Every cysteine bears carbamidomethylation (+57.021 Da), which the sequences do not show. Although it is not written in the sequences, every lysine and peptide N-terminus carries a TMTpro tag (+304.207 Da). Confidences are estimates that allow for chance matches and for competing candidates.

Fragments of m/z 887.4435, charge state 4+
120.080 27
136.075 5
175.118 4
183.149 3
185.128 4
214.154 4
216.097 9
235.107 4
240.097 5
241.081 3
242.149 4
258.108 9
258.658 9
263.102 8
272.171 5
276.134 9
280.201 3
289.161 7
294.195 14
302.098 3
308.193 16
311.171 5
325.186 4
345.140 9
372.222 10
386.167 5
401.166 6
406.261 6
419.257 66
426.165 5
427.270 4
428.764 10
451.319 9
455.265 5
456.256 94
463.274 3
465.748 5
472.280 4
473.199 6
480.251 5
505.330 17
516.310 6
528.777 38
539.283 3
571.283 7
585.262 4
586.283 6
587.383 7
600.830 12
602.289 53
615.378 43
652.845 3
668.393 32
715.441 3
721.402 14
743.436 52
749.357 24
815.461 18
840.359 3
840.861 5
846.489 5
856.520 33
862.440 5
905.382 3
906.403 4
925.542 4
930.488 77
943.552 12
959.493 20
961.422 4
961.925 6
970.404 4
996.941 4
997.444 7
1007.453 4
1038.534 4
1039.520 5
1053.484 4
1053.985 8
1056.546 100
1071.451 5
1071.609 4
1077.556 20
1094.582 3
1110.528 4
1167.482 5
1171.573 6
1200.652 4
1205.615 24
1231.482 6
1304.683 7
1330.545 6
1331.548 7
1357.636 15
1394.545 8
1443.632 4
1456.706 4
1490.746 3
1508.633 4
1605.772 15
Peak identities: {"175.118": "y1", "272.171": "y2", "456.256": "y4", "571.283": "y5", "970.404": "y8", "1071.451": "y9", "1231.482": "y10", "1394.545": "y11", "840.359": "y14 2+", "961.422": "y16 2+", "996.941": "y17 2+", "1053.484": "y18 2+", "419.257": "b1", "516.310": "b2", "615.378": "b3", "743.436": "b4", "856.520": "b5", "943.552": "b6", "1071.609": "b7", "1200.652": "b8", "906.403": "y8-CH4SO", "1007.453": "y9-CH4SO", "1167.482": "y10-CH4SO", "1330.545": "y11-CH4SO", "1443.632": "y12-CH4SO", "925.542": "b6-H2O", "587.383": "a3", "715.441": "a4", "325.186": "internal PVQ", "345.140": "internal SQE", "386.167": "internal QEQ", "473.199": "internal SQEQ", "136.075": "immonium Y", "840.861": "y14 2+ M+1", "961.925": "y16 2+ M+1", "997.444": "y17 2+ M+1", "1053.985": "y18 2+ M+1", "1331.548": "y11-CH4SO M+1"}
Match: NPVQISQEQLLALETALYCTHM(ox)DDPSPR (prob. 99%)
PTMs: oxidation on M22; Theoretical neutral mass: 3545.7455 Da; Intensity explained: 38%; Backbone bonds with an ion: 20 of 27; Protein match: Carbonic anhydrase 12 (CA12, O43570); Precursor neutral mass: 3545.745 Da; Order taken from the database: Q9-L10, L13-E14, T15-L17, H21-D23, P25-S26
Probably mixed in: TVYFDFQVGEDPPLFPSENR [z=3] - y2 289.161, b2 505.330, y5 602.289, b3 668.393, y6 749.357, b4 815.461, y7 862.440, b5 930.488, y8 959.493, y9 1056.546, b6 1077.556, y10 1171.573, b7 1205.615, b8 1304.683, y12 1357.636, y13 1456.706, b10 1490.746, b11 1605.772

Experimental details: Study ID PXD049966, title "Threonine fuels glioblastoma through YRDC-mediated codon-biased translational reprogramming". In terms of species, the sample is from Homo sapiens. The sample: strain: GSC456; material: glioblastoma stem cells; health: glioblastoma; fraction: 04. Digestion of the proteins employed trypsin. MS instrument: Orbitrap Fusion Lumos | fragmentation: HCD.